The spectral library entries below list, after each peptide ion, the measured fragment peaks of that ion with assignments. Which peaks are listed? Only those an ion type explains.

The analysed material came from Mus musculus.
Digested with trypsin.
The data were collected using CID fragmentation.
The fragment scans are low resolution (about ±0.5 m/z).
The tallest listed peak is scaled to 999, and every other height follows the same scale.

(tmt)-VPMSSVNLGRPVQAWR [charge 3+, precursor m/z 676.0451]
301.3 50 a1
329.2 130 b1
635.8 73 b10++
670.1 89 parent-H2O+++
734.0 23 b12++
735.5 20 y13++
756.4 88 y6
798.1 24 b13++
833.4 69 b14++
849.5 999 y15++
912.4 21 y7
926.5 122 b15++ or b7-H2O
How sure: secure, 99%

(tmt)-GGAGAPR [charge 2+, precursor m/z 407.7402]
175.2 154 y1
255.2 448 y2-NH3
272.2 97 y2
399.0 641 parent-H2O++
472.3 196 b4
515.3 185 a5
543.4 999 b5
544.4 85 b5 isotope
How sure: secure, 99%